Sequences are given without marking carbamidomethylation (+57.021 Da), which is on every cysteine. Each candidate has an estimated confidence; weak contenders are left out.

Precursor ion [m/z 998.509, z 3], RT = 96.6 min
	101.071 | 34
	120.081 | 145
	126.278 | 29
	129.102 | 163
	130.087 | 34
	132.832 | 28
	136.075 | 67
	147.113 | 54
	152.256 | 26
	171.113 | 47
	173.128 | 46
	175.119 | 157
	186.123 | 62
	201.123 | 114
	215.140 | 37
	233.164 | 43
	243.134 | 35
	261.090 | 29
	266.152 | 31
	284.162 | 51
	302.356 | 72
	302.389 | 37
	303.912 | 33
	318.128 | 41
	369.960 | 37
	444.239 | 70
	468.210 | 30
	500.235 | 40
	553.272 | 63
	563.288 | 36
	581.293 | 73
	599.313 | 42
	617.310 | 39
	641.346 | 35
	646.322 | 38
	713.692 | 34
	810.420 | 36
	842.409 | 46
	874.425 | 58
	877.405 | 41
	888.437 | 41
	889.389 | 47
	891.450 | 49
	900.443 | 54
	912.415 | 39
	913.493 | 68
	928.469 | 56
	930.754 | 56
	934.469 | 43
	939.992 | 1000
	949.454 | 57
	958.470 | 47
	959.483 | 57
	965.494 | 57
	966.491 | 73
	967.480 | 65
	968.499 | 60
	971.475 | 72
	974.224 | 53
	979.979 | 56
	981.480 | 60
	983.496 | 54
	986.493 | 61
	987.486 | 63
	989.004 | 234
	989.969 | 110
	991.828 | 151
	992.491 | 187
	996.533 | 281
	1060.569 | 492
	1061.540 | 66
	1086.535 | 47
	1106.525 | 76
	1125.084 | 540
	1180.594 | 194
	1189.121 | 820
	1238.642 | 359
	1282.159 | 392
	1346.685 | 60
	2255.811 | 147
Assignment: LSTESVQEQLPYSVTLISMPATTEGRR
Confidence: confident
Alternative assignments: nothing close
Modified residues: none | Bonds covered: 13 of 26 | Source protein: LIM domain kinase 2 (LIMK2, P53671) | Organism: Homo sapiens | Observed mass: 2992.505 Da | Order taken from the database: L1-S2, Y12-I17, S18-M19, P20-R26
What each peak is:
imm(Q)	101.07
imm(Y)	136.08
a2	173.13
y1	175.12
b2	201.12
int(TL)	215.14
b3-H2O	284.16
int(STE)	318.13
y8²⁺	444.24
b5-H2O	500.24
y10²⁺	553.27
b6-H2O	599.31
b6	617.31
b8	874.43
y16²⁺	891.45
y17²⁺	939.99
precursor-H2O³⁺	992.49
y18²⁺	996.53
y19²⁺	1060.57
y20²⁺	1125.08
y21-NH3²⁺	1180.59
y21²⁺	1189.12
y22²⁺	1238.64
y23²⁺	1282.16
y24²⁺	1346.69

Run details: Sampled organism(s): Homo sapiens. Conditions of this sample: material: cultured breast cancer cells. Proteolysis: trypsin. How were the ions fragmented? By HCD.